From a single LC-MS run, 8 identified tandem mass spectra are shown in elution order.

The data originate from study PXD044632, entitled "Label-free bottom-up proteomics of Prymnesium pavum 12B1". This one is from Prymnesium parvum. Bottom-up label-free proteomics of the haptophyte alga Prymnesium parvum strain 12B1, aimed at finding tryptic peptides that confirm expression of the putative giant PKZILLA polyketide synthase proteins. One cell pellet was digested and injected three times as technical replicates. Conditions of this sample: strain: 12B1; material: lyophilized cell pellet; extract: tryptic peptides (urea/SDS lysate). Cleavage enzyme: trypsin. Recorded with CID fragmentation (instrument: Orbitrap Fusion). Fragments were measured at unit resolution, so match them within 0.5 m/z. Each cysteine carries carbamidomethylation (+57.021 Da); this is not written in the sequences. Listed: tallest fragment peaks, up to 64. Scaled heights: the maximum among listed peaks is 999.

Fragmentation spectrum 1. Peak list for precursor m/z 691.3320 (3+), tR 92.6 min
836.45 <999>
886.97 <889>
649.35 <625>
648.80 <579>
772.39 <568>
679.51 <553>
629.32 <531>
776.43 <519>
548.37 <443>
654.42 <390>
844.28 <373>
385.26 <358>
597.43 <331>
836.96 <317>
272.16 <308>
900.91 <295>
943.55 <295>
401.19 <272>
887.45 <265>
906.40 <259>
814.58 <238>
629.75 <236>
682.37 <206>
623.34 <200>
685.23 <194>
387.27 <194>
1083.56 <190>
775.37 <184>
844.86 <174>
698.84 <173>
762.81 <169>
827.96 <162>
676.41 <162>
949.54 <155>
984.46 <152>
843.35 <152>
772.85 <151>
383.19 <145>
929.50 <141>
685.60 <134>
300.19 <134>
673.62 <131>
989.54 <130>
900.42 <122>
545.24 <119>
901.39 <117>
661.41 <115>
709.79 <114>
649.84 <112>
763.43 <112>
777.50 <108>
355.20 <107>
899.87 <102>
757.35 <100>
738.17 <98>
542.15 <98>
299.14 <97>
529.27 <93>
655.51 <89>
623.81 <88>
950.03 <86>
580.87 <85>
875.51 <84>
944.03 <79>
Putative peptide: ADLTQFVHACDCGPILVR (confidence 0.90)
Identified fragments:
836.45 <999> [y14(2+)]
886.97 <889> [y15(2+)]
649.35 <625> [y11(2+)]
648.80 <579> [?]
772.39 <568> [y13(2+)]
679.51 <553> [?]
629.32 <531> [y16(3+) or b11(2+)]
776.43 <519> [?]
548.37 <443> [?]
654.42 <390> [y6]
844.28 <373> [?]
385.26 <358> [?]
597.43 <331> [y5]
836.96 <317> [?]
272.16 <308> [a3]
900.91 <295> [?]
943.55 <295> [y16(2+)]
401.19 <272> [b4]
887.45 <265> [?]
906.40 <259> [?]
814.58 <238> [y7]
629.75 <236> [?]
682.37 <206> [?]
623.34 <200> [?]
685.23 <194> [?]
387.27 <194> [y3]
1083.56 <190> [?]
775.37 <184> [b7]
844.86 <174> [?]
698.84 <173> [y12(2+)]
762.81 <169> [?]
827.96 <162> [?]
676.41 <162> [b6]
949.54 <155> [b17(2+)]
984.46 <152> [?]
843.35 <152> [b15(2+)]
772.85 <151> [?]
383.19 <145> [b4-H2O]
929.50 <141> [y8]
685.60 <134> [p-H2O(3+)]
300.19 <134> [b3]
673.62 <131> [?]
989.54 <130> [?]
900.42 <122> [?]
545.24 <119> [y9(2+)]
901.39 <117> [?]
661.41 <115> [?]
709.79 <114> [b12(2+)]
649.84 <112> [?]
763.43 <112> [?]
777.50 <108> [?]
355.20 <107> [?]
899.87 <102> [b16(2+)]
757.35 <100> [b7-H2O]
738.17 <98> [b13(2+)]
542.15 <98> [?]
299.14 <97> [?]
529.27 <93> [b5]
655.51 <89> [y6+i]
623.81 <88> [?]
950.03 <86> [?]
580.87 <85> [y10(2+)]
875.51 <84> [?]
944.03 <79> [?]

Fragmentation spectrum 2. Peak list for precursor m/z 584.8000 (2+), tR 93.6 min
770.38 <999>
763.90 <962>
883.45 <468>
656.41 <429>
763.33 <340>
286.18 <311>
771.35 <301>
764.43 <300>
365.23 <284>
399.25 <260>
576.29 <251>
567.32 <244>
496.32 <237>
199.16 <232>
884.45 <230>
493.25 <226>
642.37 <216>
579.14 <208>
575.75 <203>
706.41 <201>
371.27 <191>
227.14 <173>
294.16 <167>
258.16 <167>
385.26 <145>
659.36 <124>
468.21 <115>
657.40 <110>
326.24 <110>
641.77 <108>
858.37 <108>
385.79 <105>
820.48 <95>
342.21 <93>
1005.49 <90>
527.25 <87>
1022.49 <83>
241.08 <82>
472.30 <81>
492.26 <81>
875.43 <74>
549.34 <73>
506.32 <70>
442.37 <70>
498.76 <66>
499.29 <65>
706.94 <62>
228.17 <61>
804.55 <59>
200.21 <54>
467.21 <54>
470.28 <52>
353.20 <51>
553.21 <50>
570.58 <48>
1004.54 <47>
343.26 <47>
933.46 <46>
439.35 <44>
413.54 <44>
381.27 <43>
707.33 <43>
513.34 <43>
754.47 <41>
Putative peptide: N[+0.9840]GLLNYQAFK (confidence 0.98)
Identified fragments:
770.38 <999> [y6]
763.90 <962> [?]
883.45 <468> [y7]
656.41 <429> [y5]
763.33 <340> [?]
286.18 <311> [b3]
771.35 <301> [y6+i]
764.43 <300> [?]
365.23 <284> [y3]
399.25 <260> [b4]
576.29 <251> [?]
567.32 <244> [?]
496.32 <237> [b5-NH3]
199.16 <232> [?]
884.45 <230> [y7+i]
493.25 <226> [y4]
642.37 <216> [?]
579.14 <208> [?]
575.75 <203> [p-H2O(2+)]
706.41 <201> [?]
371.27 <191> [a4]
227.14 <173> [?]
294.16 <167> [y2]
258.16 <167> [a3]
385.26 <145> [?]
659.36 <124> [b6-NH3]
468.21 <115> [?]
657.40 <110> [y5+i]
326.24 <110> [?]
641.77 <108> [?]
858.37 <108> [b8-NH3]
385.79 <105> [y6(2+)]
820.48 <95> [?]
342.21 <93> [?]
1005.49 <90> [b9-NH3]
527.25 <87> [y9(2+)]
1022.49 <83> [b9]
241.08 <82> [?]
472.30 <81> [?]
492.26 <81> [?]
875.43 <74> [b8]
549.34 <73> [?]
506.32 <70> [?]
442.37 <70> [y7(2+)]
498.76 <66> [y8(2+)]
499.29 <65> [?]
706.94 <62> [?]
228.17 <61> [?]
804.55 <59> [?]
200.21 <54> [?]
467.21 <54> [?]
470.28 <52> [?]
353.20 <51> [?]
553.21 <50> [?]
570.58 <48> [?]
1004.54 <47> [b9-H2O]
343.26 <47> [?]
933.46 <46> [?]
439.35 <44> [?]
413.54 <44> [?]
381.27 <43> [b4-H2O]
707.33 <43> [?]
513.34 <43> [b5]
754.47 <41> [?]

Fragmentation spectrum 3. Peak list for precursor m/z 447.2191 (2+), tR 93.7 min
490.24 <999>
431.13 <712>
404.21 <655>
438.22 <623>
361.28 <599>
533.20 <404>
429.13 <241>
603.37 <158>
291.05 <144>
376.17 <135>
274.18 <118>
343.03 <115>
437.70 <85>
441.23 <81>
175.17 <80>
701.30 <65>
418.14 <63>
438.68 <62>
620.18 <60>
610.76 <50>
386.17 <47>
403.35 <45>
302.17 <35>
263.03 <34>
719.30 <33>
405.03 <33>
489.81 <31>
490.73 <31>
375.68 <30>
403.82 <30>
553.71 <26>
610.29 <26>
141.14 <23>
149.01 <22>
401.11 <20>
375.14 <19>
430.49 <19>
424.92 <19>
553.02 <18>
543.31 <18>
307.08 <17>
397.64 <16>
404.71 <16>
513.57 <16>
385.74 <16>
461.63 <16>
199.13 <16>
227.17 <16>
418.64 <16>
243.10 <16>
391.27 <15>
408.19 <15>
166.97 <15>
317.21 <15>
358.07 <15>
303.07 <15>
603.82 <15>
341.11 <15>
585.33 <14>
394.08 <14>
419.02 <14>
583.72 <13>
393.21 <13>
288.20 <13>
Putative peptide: [+27.9949]-DFLESVR (confidence 0.90)
Identified fragments:
490.24 <999> [y4]
431.13 <712> [?]
404.21 <655> [b3]
438.22 <623> [p-H2O(2+)]
361.28 <599> [y3]
533.20 <404> [b4]
429.13 <241> [?]
603.37 <158> [y5]
291.05 <144> [b2]
376.17 <135> [a3]
274.18 <118> [y2]
343.03 <115> [?]
437.70 <85> [?]
441.23 <81> [?]
175.17 <80> [y1]
701.30 <65> [b6-H2O]
418.14 <63> [?]
438.68 <62> [?]
620.18 <60> [b5]
610.76 <50> [?]
386.17 <47> [b3-H2O]
403.35 <45> [?]
302.17 <35> [y5(2+)]
263.03 <34> [a2]
719.30 <33> [b6]
405.03 <33> [?]
489.81 <31> [?]
490.73 <31> [?]
375.68 <30> [y6(2+)]
403.82 <30> [?]
553.71 <26> [?]
610.29 <26> [?]
141.14 <23> [?]
149.01 <22> [?]
401.11 <20> [?]
375.14 <19> [?]
430.49 <19> [?]
424.92 <19> [?]
553.02 <18> [?]
543.31 <18> [?]
307.08 <17> [?]
397.64 <16> [?]
404.71 <16> [?]
513.57 <16> [?]
385.74 <16> [?]
461.63 <16> [?]
199.13 <16> [?]
227.17 <16> [?]
418.64 <16> [?]
243.10 <16> [?]
391.27 <15> [?]
408.19 <15> [?]
166.97 <15> [?]
317.21 <15> [?]
358.07 <15> [?]
303.07 <15> [?]
603.82 <15> [?]
341.11 <15> [?]
585.33 <14> [?]
394.08 <14> [?]
419.02 <14> [?]
583.72 <13> [?]
393.21 <13> [?]
288.20 <13> [?]

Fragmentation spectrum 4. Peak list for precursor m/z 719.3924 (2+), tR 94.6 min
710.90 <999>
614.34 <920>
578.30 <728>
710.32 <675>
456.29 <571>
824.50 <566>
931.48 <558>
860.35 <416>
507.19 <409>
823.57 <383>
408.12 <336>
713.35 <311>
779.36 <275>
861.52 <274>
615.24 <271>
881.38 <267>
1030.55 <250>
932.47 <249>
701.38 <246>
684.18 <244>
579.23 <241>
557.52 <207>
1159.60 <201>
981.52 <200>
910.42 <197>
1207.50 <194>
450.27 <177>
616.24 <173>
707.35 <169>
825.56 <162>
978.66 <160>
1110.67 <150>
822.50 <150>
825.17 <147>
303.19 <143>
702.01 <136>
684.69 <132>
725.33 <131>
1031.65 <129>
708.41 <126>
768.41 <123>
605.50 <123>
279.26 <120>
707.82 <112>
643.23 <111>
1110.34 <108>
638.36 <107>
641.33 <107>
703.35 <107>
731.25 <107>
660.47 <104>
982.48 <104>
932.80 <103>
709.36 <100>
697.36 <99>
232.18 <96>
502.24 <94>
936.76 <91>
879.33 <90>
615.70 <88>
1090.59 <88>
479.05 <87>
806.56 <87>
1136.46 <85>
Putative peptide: [+27.9949]-LHEVAFVGTPLAR (confidence 0.85)
Identified fragments:
710.90 <999> [?]
614.34 <920> [y6]
578.30 <728> [b5]
710.32 <675> [p-H2O(2+)]
456.29 <571> [y4]
824.50 <566> [b7]
931.48 <558> [y9]
860.35 <416> [y8]
507.19 <409> [b4]
823.57 <383> [?]
408.12 <336> [b3]
713.35 <311> [y7]
779.36 <275> [?]
861.52 <274> [y8+i]
615.24 <271> [y6+i]
881.38 <267> [b8]
1030.55 <250> [y10]
932.47 <249> [y9+i]
701.38 <246> [?]
684.18 <244> [?]
579.23 <241> [b5+i]
557.52 <207> [?]
1159.60 <201> [y11]
981.52 <200> [?]
910.42 <197> [?]
1207.50 <194> [?]
450.27 <177> [?]
616.24 <173> [?]
707.35 <169> [b6-H2O]
825.56 <162> [?]
978.66 <160> [?]
1110.67 <150> [?]
822.50 <150> [?]
825.17 <147> [?]
303.19 <143> [?]
702.01 <136> [?]
684.69 <132> [?]
725.33 <131> [b6]
1031.65 <129> [y10+i]
708.41 <126> [?]
768.41 <123> [?]
605.50 <123> [?]
279.26 <120> [?]
707.82 <112> [?]
643.23 <111> [?]
1110.34 <108> [?]
638.36 <107> [?]
641.33 <107> [?]
703.35 <107> [?]
731.25 <107> [?]
660.47 <104> [?]
982.48 <104> [?]
932.80 <103> [?]
709.36 <100> [?]
697.36 <99> [a6]
232.18 <96> [?]
502.24 <94> [?]
936.76 <91> [?]
879.33 <90> [?]
615.70 <88> [?]
1090.59 <88> [?]
479.05 <87> [?]
806.56 <87> [?]
1136.46 <85> [?]

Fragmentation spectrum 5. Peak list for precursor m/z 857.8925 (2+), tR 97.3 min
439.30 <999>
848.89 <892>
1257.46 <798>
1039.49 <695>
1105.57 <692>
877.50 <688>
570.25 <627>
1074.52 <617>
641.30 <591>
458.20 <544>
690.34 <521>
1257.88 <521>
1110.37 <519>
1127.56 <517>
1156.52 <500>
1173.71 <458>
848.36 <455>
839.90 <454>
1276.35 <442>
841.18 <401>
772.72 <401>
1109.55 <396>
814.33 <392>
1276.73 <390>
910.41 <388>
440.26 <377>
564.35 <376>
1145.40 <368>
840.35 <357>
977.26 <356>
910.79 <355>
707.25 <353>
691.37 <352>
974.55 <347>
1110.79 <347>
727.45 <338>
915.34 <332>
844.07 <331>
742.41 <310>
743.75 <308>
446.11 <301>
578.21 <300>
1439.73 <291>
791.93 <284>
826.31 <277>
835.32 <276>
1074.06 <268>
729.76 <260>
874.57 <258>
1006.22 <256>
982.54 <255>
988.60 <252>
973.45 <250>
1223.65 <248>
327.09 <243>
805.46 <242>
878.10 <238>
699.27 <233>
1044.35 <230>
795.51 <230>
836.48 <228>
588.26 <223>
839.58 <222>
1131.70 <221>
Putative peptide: [+27.9949]-SQTITGDELTAMYEK (confidence 0.90)
Identified fragments:
439.30 <999> [y3]
848.89 <892> [p-H2O(2+)]
1257.46 <798> [y11]
1039.49 <695> [?]
1105.57 <692> [?]
877.50 <688> [?]
570.25 <627> [y4]
1074.52 <617> [b10]
641.30 <591> [y5]
458.20 <544> [b4]
690.34 <521> [?]
1257.88 <521> [?]
1110.37 <519> [?]
1127.56 <517> [?]
1156.52 <500> [y10]
1173.71 <458> [?]
848.36 <455> [?]
839.90 <454> [?]
1276.35 <442> [?]
841.18 <401> [?]
772.72 <401> [?]
1109.55 <396> [?]
814.33 <392> [?]
1276.73 <390> [b12]
910.41 <388> [?]
440.26 <377> [y3+i]
564.35 <376> [?]
1145.40 <368> [b11]
840.35 <357> [?]
977.26 <356> [?]
910.79 <355> [?]
707.25 <353> [?]
691.37 <352> [?]
974.55 <347> [?]
1110.79 <347> [?]
727.45 <338> [?]
915.34 <332> [?]
844.07 <331> [?]
742.41 <310> [y6]
743.75 <308> [?]
446.11 <301> [?]
578.21 <300> [?]
1439.73 <291> [b13]
791.93 <284> [?]
826.31 <277> [?]
835.32 <276> [?]
1074.06 <268> [?]
729.76 <260> [?]
874.57 <258> [?]
1006.22 <256> [?]
982.54 <255> [?]
988.60 <252> [?]
973.45 <250> [b9]
1223.65 <248> [?]
327.09 <243> [b3-H2O]
805.46 <242> [?]
878.10 <238> [?]
699.27 <233> [?]
1044.35 <230> [?]
795.51 <230> [?]
836.48 <228> [?]
588.26 <223> [a6]
839.58 <222> [?]
1131.70 <221> [?]

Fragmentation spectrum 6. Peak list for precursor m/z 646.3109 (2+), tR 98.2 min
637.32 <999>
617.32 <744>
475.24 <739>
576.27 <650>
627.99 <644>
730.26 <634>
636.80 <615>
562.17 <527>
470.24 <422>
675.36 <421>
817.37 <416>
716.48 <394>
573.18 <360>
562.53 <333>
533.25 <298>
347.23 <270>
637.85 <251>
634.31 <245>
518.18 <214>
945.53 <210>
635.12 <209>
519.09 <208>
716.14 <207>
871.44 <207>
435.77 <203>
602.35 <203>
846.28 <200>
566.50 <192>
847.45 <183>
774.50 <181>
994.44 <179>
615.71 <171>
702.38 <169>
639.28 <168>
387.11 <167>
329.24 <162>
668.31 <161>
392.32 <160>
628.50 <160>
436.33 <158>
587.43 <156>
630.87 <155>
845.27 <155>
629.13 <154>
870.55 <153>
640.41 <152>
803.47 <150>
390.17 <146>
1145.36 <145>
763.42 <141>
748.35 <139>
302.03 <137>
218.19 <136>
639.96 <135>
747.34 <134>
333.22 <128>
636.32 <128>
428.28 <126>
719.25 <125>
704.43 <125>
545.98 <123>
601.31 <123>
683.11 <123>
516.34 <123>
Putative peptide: [+27.9949]-CITDVLSGAEAK (confidence 0.90)
Identified fragments:
637.32 <999> [p-H2O(2+)]
617.32 <744> [b5]
475.24 <739> [y5]
576.27 <650> [?]
627.99 <644> [?]
730.26 <634> [b6]
636.80 <615> [?]
562.17 <527> [y6]
470.24 <422> [?]
675.36 <421> [y7]
817.37 <416> [b7]
716.48 <394> [?]
573.18 <360> [?]
562.53 <333> [?]
533.25 <298> [?]
347.23 <270> [y3]
637.85 <251> [?]
634.31 <245> [?]
518.18 <214> [b4]
945.53 <210> [b9]
635.12 <209> [?]
519.09 <208> [?]
716.14 <207> [?]
871.44 <207> [y9-H2O]
435.77 <203> [?]
602.35 <203> [?]
846.28 <200> [?]
566.50 <192> [?]
847.45 <183> [?]
774.50 <181> [y8]
994.44 <179> [?]
615.71 <171> [?]
702.38 <169> [a6]
639.28 <168> [?]
387.11 <167> [?]
329.24 <162> [?]
668.31 <161> [?]
392.32 <160> [?]
628.50 <160> [?]
436.33 <158> [?]
587.43 <156> [?]
630.87 <155> [?]
845.27 <155> [?]
629.13 <154> [?]
870.55 <153> [?]
640.41 <152> [?]
803.47 <150> [?]
390.17 <146> [?]
1145.36 <145> [b11]
763.42 <141> [?]
748.35 <139> [?]
302.03 <137> [b2]
218.19 <136> [y2]
639.96 <135> [?]
747.34 <134> [?]
333.22 <128> [?]
636.32 <128> [?]
428.28 <126> [?]
719.25 <125> [?]
704.43 <125> [?]
545.98 <123> [?]
601.31 <123> [?]
683.11 <123> [?]
516.34 <123> [?]

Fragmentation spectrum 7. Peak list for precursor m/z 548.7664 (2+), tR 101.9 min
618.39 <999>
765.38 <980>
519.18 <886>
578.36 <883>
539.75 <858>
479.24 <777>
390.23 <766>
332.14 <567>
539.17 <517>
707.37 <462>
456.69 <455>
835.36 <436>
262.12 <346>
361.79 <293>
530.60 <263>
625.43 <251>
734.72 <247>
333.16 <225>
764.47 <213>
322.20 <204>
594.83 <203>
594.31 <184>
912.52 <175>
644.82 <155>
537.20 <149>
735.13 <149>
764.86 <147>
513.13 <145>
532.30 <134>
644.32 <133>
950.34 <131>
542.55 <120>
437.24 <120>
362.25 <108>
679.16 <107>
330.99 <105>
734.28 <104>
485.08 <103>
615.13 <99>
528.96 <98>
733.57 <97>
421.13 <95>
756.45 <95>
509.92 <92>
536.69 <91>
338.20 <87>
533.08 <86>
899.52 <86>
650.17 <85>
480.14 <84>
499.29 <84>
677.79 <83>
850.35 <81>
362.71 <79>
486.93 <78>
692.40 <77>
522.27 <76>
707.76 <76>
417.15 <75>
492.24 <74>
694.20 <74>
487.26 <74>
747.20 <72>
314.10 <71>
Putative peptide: [+27.9949]-GVFFVEGADK (confidence 0.90)
Identified fragments:
618.39 <999> [y6]
765.38 <980> [y7]
519.18 <886> [y5]
578.36 <883> [b5]
539.75 <858> [p-H2O(2+)]
479.24 <777> [b4]
390.23 <766> [y4]
332.14 <567> [b3]
539.17 <517> [?]
707.37 <462> [b6]
456.69 <455> [y8(2+)]
835.36 <436> [b8]
262.12 <346> [y2]
361.79 <293> [?]
530.60 <263> [?]
625.43 <251> [?]
734.72 <247> [?]
333.16 <225> [y3]
764.47 <213> [b7]
322.20 <204> [?]
594.83 <203> [?]
594.31 <184> [?]
912.52 <175> [y8]
644.82 <155> [?]
537.20 <149> [?]
735.13 <149> [?]
764.86 <147> [?]
513.13 <145> [?]
532.30 <134> [?]
644.32 <133> [?]
950.34 <131> [?]
542.55 <120> [?]
437.24 <120> [?]
362.25 <108> [?]
679.16 <107> [?]
330.99 <105> [?]
734.28 <104> [?]
485.08 <103> [?]
615.13 <99> [?]
528.96 <98> [?]
733.57 <97> [?]
421.13 <95> [?]
756.45 <95> [?]
509.92 <92> [?]
536.69 <91> [?]
338.20 <87> [?]
533.08 <86> [?]
899.52 <86> [?]
650.17 <85> [?]
480.14 <84> [b4+i]
499.29 <84> [?]
677.79 <83> [?]
850.35 <81> [?]
362.71 <79> [?]
486.93 <78> [?]
692.40 <77> [?]
522.27 <76> [?]
707.76 <76> [?]
417.15 <75> [?]
492.24 <74> [?]
694.20 <74> [?]
487.26 <74> [?]
747.20 <72> [?]
314.10 <71> [b3-H2O]

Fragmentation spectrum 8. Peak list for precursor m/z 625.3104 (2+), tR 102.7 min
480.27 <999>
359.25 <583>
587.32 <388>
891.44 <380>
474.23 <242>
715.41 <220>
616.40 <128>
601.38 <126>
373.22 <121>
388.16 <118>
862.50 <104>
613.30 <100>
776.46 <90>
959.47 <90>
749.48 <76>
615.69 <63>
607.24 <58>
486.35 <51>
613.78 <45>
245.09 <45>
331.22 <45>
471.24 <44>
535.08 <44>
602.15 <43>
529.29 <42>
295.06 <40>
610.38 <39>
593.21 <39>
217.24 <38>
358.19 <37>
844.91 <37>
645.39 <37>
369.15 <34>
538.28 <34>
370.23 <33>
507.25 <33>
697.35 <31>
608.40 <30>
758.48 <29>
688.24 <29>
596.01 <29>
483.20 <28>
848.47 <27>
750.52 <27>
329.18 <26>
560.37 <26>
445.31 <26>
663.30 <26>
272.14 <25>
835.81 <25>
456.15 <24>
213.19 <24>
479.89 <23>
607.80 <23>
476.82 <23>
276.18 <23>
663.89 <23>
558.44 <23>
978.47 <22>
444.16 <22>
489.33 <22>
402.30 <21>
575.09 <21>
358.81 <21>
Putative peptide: [+27.9949]-FDPFKLDSPR (confidence 0.90)
Identified fragments:
480.27 <999> [y8(2+)]
359.25 <583> [y3]
587.32 <388> [y5]
891.44 <380> [b7]
474.23 <242> [y4]
715.41 <220> [y6]
616.40 <128> [p-H2O(2+)]
601.38 <126> [?]
373.22 <121> [?]
388.16 <118> [b3]
862.50 <104> [y7]
613.30 <100> [?]
776.46 <90> [b6]
959.47 <90> [y8]
749.48 <76> [?]
615.69 <63> [?]
607.24 <58> [?]
486.35 <51> [?]
613.78 <45> [?]
245.09 <45> [?]
331.22 <45> [?]
471.24 <44> [?]
535.08 <44> [?]
602.15 <43> [?]
529.29 <42> [?]
295.06 <40> [?]
610.38 <39> [?]
593.21 <39> [?]
217.24 <38> [?]
358.19 <37> [?]
844.91 <37> [?]
645.39 <37> [b5-H2O]
369.15 <34> [?]
538.28 <34> [?]
370.23 <33> [?]
507.25 <33> [a4]
697.35 <31> [y6-H2O]
608.40 <30> [?]
758.48 <29> [b6-H2O]
688.24 <29> [?]
596.01 <29> [?]
483.20 <28> [?]
848.47 <27> [?]
750.52 <27> [?]
329.18 <26> [?]
560.37 <26> [?]
445.31 <26> [?]
663.30 <26> [b5]
272.14 <25> [y2]
835.81 <25> [?]
456.15 <24> [?]
213.19 <24> [?]
479.89 <23> [?]
607.80 <23> [?]
476.82 <23> [?]
276.18 <23> [?]
663.89 <23> [?]
558.44 <23> [?]
978.47 <22> [b8]
444.16 <22> [?]
489.33 <22> [?]
402.30 <21> [?]
575.09 <21> [?]
358.81 <21> [?]